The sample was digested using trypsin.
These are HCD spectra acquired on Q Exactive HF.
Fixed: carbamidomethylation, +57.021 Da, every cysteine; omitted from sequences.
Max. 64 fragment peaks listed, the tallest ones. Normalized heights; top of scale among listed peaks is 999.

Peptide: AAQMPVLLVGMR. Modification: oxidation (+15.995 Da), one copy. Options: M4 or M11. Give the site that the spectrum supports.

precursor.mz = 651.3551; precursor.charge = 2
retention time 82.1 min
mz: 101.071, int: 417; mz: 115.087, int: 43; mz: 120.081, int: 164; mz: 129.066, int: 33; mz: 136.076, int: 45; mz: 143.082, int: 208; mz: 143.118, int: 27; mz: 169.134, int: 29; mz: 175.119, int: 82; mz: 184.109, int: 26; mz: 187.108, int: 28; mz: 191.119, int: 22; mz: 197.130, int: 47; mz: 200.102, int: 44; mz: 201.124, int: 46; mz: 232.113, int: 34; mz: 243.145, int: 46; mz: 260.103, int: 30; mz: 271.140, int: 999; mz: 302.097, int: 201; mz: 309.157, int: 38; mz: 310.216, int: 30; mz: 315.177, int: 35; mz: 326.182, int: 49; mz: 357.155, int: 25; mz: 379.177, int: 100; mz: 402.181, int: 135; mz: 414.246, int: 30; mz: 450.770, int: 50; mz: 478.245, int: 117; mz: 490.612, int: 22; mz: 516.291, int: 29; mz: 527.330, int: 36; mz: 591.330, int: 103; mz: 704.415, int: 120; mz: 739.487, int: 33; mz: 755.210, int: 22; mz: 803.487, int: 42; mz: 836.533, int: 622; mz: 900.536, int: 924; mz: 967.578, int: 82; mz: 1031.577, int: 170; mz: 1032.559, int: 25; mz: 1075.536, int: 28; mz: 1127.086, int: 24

The modification is assigned to M11: AAQMPVLLVGM(ox)R. Modification at M11 explains b4 at 402.181, y6 at 704.415 and y8 at 900.536; modification at M4 does not.

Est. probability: 99%
Peaks accounted for:
101.071	Q immonium
115.087	a2
143.082	b2
169.134	internal-PV-CO
175.119	y1
197.130	internal-PV
200.102	internal-AQ
243.145	a3
271.140	b3
310.216	internal-PVL
315.177	y3-CH4SO
379.177	y3
402.181	b4
414.246	y4-CH4SO
450.770	y8²⁺
478.245	y4
516.291	y9²⁺
527.330	y5-CH4SO
591.330	y5
704.415	y6
739.487	y7-CH4SO
803.487	y7
836.533	y8-CH4SO
900.536	y8
967.578	y9-CH4SO
1031.577	y9